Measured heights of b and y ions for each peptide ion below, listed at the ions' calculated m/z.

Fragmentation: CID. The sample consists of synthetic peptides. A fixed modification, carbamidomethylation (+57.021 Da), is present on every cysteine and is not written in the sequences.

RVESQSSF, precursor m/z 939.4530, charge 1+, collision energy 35
340.150 19 y3
385.219 100 b3
468.209 5 y4
472.251 27 b4
555.241 21 y5
600.310 22 b5
687.342 34 b6
774.374 84 b7
783.352 1 y7

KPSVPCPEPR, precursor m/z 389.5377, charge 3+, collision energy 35
226.155 2 b2
249.637 29 y4 2+
255.158 2 b5 2+
272.172 6 y2
335.173 100 b6 2+
378.179 39 y6 2+
383.699 7 b7 2+
401.214 1 y3
412.255 16 b4
427.713 10 y7 2+
448.221 7 b8 2+
498.267 96 y4
509.308 4 b5
519.755 1 y9 2+
669.339 9 b6

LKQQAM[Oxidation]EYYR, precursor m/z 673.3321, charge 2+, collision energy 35
242.186 21 b2
285.174 4 b5 2+
338.182 14 y2
370.245 21 b3
424.684 4 y6 2+
498.303 2 b4
501.246 25 y3
552.743 14 y8 2+
569.341 7 b5
616.790 39 y9 2+
630.288 19 y4
716.376 2 b6
777.324 18 y5
845.419 10 b7
848.361 41 y6
976.419 48 y7
1008.482 6 b8
1104.478 100 y8
1171.545 5 b9